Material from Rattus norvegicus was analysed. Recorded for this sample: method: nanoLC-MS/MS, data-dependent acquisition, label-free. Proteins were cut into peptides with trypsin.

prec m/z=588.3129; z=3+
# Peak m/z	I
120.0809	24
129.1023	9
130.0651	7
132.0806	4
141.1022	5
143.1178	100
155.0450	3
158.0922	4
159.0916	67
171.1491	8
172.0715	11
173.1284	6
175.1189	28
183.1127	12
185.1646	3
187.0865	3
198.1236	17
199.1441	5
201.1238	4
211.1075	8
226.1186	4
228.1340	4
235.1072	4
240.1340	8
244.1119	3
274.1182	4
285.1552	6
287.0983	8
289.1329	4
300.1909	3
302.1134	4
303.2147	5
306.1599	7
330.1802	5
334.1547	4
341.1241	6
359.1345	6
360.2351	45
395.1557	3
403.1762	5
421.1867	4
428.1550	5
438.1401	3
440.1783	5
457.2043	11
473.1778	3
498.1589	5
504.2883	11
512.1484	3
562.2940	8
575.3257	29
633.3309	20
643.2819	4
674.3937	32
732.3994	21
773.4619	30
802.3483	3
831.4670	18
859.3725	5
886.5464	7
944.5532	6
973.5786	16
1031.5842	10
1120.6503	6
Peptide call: LNGD(+57.02)WFSIVVASNKR (50%) / (+57.02)-LNGDWFSIVVASNKR (20%)
Same sequence; the site is what is uncertain.
Neutral mass: 1761.917 Da
Marked peaks (top candidate): y1 = 175.1189; y2 = 303.2147; y4 = 504.2883; y5 = 575.3257; y6 = 674.3937; y7 = 773.4619; y8 = 886.5464; y9 = 973.5786; y10 = 1120.6503; b2 = 228.1340; b3 = 285.1552; b4 = 457.2043; b5 = 643.2819; y1-NH3 = 158.0922; b2-NH3 = 211.1075; b4-NH3 = 440.1783; b7-H2O = 859.3725; internal VV-CO = 171.1491; internal NG = 172.0715; internal SI-CO = 173.1284; internal SI-H2O = 183.1127; internal VV = 199.1441; internal SI = 201.1238; internal FS = 235.1072; internal SIV = 300.1909; internal WF-CO = 306.1599; internal WF = 334.1547; internal D(+57.02)W = 359.1345; internal WFS-H2O = 403.1762; internal WFS = 421.1867; imm(F) = 120.0809; imm(W) = 159.0916